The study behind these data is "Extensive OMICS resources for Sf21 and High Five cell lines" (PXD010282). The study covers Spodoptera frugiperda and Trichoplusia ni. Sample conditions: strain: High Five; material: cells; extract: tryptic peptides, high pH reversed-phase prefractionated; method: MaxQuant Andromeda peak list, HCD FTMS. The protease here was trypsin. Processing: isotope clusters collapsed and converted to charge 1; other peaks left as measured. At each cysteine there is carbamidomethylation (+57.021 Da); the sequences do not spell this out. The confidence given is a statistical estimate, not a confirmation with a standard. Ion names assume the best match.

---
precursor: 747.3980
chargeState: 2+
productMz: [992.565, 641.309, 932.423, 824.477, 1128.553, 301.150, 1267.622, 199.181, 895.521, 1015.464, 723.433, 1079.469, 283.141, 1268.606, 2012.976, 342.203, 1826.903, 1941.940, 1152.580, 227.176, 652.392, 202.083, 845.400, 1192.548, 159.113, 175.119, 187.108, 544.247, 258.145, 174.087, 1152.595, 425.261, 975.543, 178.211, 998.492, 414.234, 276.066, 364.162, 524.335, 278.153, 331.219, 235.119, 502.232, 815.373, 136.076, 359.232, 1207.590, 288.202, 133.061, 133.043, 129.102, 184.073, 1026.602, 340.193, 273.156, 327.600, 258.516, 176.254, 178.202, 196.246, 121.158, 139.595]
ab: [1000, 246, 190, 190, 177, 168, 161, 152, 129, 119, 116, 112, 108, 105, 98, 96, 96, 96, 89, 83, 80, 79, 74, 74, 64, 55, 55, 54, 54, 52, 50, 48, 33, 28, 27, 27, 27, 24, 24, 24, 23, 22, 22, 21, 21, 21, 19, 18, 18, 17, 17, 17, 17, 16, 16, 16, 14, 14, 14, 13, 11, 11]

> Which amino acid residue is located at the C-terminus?
Arginine, R.

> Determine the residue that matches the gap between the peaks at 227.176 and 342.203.
Difference 115.027, in line with aspartate (D) (residue mass 115.027).

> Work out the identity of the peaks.
175.119 y1
288.202 y2
425.261 y3
524.335 y4
652.392 y5
723.433 y6
824.477 y7
895.521 y8
992.565 y9
1152.595 y10
1267.622 y11
227.176 b2
342.203 b3
502.232 b4
975.543 y9-NH3
199.181 a2
276.066 DC internal
283.141 TAQ-H2O internal
301.150 TAQ internal
133.043 Imm-C(cam)

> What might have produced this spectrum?
LLDCPATAQVHLR (0.99)